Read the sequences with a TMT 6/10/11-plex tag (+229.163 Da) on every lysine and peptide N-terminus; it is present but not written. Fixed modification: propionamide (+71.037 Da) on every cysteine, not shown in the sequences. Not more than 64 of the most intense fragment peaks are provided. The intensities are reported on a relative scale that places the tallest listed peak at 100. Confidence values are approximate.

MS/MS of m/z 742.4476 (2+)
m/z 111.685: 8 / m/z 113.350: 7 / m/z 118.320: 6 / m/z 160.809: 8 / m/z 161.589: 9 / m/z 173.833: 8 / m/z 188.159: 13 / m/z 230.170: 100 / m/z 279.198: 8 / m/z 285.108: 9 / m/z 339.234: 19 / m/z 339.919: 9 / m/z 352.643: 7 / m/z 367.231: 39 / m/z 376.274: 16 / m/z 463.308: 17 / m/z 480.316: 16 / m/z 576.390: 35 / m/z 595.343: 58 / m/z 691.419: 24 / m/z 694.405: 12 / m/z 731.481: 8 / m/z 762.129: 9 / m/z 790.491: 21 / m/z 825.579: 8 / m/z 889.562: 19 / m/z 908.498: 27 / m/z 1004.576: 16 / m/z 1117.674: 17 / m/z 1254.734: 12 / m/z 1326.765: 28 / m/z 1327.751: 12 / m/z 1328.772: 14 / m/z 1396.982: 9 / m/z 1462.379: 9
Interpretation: HLDVVDLSK
Confidence: near certain
Modified residues: only the fixed ones
Elemental formula: C61[13C]8H116N14[15N]2O19
Calculated monoisotopic mass: 1482.8812 Da
Error: -0.4 ppm
Bonds covered: 8 of 8
Species: Mus musculus
Measured neutral mass: 1482.881 Da
Interpreted peaks:
| m/z | ion |
|---|---|
| 376.274 | y_1 |
| 463.308 | y_2 |
| 576.390 | y_3 |
| 691.419 | y_4 |
| 790.491 | y_5 |
| 889.562 | y_6 |
| 1004.576 | y_7 |
| 1117.674 | y_8 |
| 367.231 | b_1 |
| 480.316 | b_2 |
| 595.343 | b_3 |
| 694.405 | b_4 |
| 908.498 | b_6 |
| 339.234 | a_1 |
| 230.170 | cleaved tag |

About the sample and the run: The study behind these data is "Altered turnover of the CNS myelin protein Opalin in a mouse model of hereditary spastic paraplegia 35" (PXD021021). Organism: Mus musculus. Recorded for this sample: material: brain myelin; mixed conditions: wild type and FA2H knockout at 6, 13 and 17 months. Peptides were produced with trypsin as the protease. Acquired on LTQ Orbitrap Velos. Multiply charged fragments may be listed at their singly charged m/z, since the data were charge-deconvoluted.